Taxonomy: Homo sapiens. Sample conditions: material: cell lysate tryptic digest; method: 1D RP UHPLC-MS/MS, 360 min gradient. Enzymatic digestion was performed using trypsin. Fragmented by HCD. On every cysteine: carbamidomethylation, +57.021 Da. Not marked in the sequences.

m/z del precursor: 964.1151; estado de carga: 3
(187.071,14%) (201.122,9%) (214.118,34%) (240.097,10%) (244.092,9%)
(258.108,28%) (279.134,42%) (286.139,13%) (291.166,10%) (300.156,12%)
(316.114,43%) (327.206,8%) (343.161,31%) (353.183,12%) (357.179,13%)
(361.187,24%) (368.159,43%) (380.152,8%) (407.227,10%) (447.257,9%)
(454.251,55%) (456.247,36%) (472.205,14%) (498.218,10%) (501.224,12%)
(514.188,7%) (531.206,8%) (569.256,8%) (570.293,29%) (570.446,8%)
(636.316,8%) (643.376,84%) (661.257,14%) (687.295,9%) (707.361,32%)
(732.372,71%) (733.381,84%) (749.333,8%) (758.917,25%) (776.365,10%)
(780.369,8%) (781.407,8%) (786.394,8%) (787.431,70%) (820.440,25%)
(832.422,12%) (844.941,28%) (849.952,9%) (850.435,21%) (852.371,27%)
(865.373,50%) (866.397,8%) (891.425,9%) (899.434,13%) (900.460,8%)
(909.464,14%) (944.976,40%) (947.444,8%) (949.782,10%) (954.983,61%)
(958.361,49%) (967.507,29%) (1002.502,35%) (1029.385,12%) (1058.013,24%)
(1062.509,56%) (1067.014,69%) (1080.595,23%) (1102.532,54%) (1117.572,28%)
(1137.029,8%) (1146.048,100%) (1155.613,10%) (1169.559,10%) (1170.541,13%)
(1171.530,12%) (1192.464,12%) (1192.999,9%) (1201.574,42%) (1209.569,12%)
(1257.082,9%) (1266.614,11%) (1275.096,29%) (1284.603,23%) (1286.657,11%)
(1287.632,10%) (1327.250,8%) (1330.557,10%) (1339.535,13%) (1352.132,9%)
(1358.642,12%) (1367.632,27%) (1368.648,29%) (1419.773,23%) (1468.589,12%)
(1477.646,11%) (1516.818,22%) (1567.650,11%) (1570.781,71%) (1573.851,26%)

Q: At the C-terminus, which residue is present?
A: K = lysine.

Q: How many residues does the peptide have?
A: 27 residues long.

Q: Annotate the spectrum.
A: 570.293: y6, 707.361: y7 +H, 820.440: y8 +I, 967.507: y9 +F, 1080.595: y10 +L, 1419.773: y13 +PEL, 1516.818: y14 +P, 758.917: y14^2+, 1573.851: y15 +G, 787.431: y15^2+, 844.941: y16^2+ +D, 909.464: y17^2+ +E, 944.976: y18^2+ +A, 1002.502: y19^2+ +D, 1067.014: y20^2+ +E, 1102.532: y21^2+ +A, 1146.048: y22^2+ +S, 1367.632: y26^2+, 214.118: b2 +[Carbamyl]-IG, 343.161: b3 +E, 472.205: b4 +E, 687.295: b6 +QS, 201.122: y2-17, 900.460: y17-18^2+, 1058.013: y20-18^2+, 1201.574: y23-17^2+, 1358.642: y26-18^2+, 316.114: internal GEE

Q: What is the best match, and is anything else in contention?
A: {"[Carbamyl]-IGEEQSAEDAEDGPPELLFIHGGHTAK": 0.99}

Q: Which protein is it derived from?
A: Histone-binding protein RBBP7 (RBBP7, Q16576), residues 349 to 375.

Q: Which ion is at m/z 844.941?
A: m/z 844.941 = y16^2+; the last 16 residues (DGPPELLFIHGGHTAK), charge 2+.

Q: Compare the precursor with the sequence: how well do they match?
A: Error in ppm: -6.3 (calculated m/z 964.1212).

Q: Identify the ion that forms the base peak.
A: That's y22^2+ at m/z 1146.048, in other words the last 22 residues (SAEDAEDGPPELLFIHGGHTAK), charge 2+.